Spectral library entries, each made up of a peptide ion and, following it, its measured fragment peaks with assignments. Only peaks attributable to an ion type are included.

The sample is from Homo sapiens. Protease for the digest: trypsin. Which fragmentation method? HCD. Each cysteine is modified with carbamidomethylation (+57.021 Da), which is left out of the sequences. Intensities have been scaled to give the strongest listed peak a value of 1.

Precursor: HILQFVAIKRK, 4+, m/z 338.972
110.0725 (0.31) imm H
120.0820 (1.00) imm F
129.1034 (0.15) y1-H2O
143.1190 (0.09) int VA-CO
157.1349 (0.27) int AI-CO
171.1144 (0.07) int VA
185.1297 (0.03) int AI
219.1510 (0.39) int FV-CO
223.1571 (0.75) a2
247.1462 (0.11) int FV
251.1521 (0.88) b2
272.7023 (0.21) y4++
285.2058 (0.04) y2-H2O
286.1883 (0.05) y2-NH3
299.7108 (0.06) y5-NH3++
303.2165 (0.27) y2
308.2210 (0.91) y5++
318.1830 (0.04) int FVA
346.2265 (0.67) b3-H2O
357.7556 (0.57) y6++
364.2368 (0.38) b3
413.3018 (0.04) y3-H2O
414.2844 (0.07) y3-NH3
431.3134 (0.61) y3
469.3280 (0.04) int AIKR
486.8071 (0.36) y8-NH3++
492.2968 (0.24) b4
527.3729 (0.03) y4-NH3
544.3978 (0.39) y4
598.4080 (0.07) y5-NH3
615.4351 (0.75) y5
622.3384 (0.11) b5-NH3
639.3653 (0.08) b5
714.5031 (0.07) y6
P(correct): 0.99

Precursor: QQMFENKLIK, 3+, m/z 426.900
101.0715 (0.12) a1
102.0556 (0.13) imm E
104.0533 (0.19) imm M
120.0810 (0.89) imm F
129.1025 (1.00) y1-H2O
130.0865 (0.49) y1-NH3
147.1129 (0.71) y1
187.1444 (0.13) y3++
239.1141 (0.13) b2-H2O
240.0982 (0.34) b2-NH3
260.1971 (0.18) y2
308.2137 (0.16) y5++
363.7291 (0.14) y6-H2O++
370.1544 (0.12) b3-H2O
373.2818 (0.11) y3
420.8961 (0.41) p-H2O+++
446.2680 (0.55) y7++
501.2458 (0.06) b8-H2O++
511.7881 (0.16) y8++
517.2224 (0.15) b4-H2O
567.3041 (0.13) y9-NH3++
615.4195 (0.14) y5
646.2685 (0.06) b5-H2O
744.4611 (0.23) y6
891.5319 (0.12) y7
P(correct): 0.99

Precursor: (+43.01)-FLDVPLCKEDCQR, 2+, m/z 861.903
120.0810 (0.40) imm F
133.0421 (0.05) imm C(cam)
163.0865 (0.48) a1
175.1190 (0.33) y1
183.1487 (0.21) int PL-CO
191.0815 (0.84) b1
211.1429 (0.08) int PL
289.1323 (0.07) int CK
304.1647 (0.35) b2
419.1921 (0.45) b3
463.2077 (0.35) y3
498.2075 (0.06) y7++
578.2375 (0.05) y4
603.2722 (0.56) y9++
652.8085 (0.04) y10++
653.3103 (0.06) y10++ isotope
707.2793 (0.17) y5
835.3764 (0.17) y6
995.4034 (0.18) y7
1108.4814 (0.07) y8
1205.5399 (1.00) y9
1419.6311 (0.08) y11
P(correct): 0.99

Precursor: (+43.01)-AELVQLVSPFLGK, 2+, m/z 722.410
120.0809 (0.06) imm F
129.1020 (0.12) y1-H2O
204.1340 (0.15) y2
213.1599 (0.04) int LV
216.0974 (0.08) a2
228.1344 (0.06) int VQ
242.1497 (0.04) int QL
244.0922 (0.75) b2
245.1280 (0.05) int PF
317.2172 (0.14) y3
329.1809 (0.38) a3
332.1587 (0.08) int SPF
341.2184 (0.11) int LVQ
357.1760 (1.00) b3
445.2430 (0.05) int SPFL
456.2440 (0.44) b4
485.7878 (0.04) y9-H2O++
544.3096 (0.06) y5-NH3
561.3389 (0.50) y5
584.3094 (0.08) b5
648.3711 (0.48) y6
697.3883 (0.15) b6
747.4417 (0.40) y7
860.5173 (0.30) y8
970.5693 (0.07) y9-H2O
971.5554 (0.26) y9-NH3
988.5815 (0.36) y9
1087.6479 (0.22) y10
P(correct): 0.99

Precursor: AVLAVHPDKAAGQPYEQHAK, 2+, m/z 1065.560
110.0719 (0.15) imm H
284.1977 (0.17) b3
426.3066 (0.09) a5
454.3025 (0.37) b5
483.2640 (0.09) y4
563.3654 (0.33) a6
591.3613 (0.97) b6
803.4463 (0.10) b8
829.9052 (0.10) y15-H2O++
838.9099 (0.71) y15++
872.4274 (0.48) y7
923.9647 (0.18) y17++
931.5446 (0.08) b9
956.9895 (0.48) b18++
980.5033 (0.16) y18++
992.5067 (0.73) b19++
1056.5625 (0.57) p-H2O++
1057.5176 (0.29) y9
1073.6237 (0.07) b11
1128.5604 (0.09) y10
1199.5858 (0.21) y11
1258.6937 (0.39) b13
1327.6809 (0.22) y12
1539.7587 (1.00) y14
1647.8494 (0.09) b16
1676.8215 (0.18) y15
1775.9078 (0.21) b17
P(correct): 0.99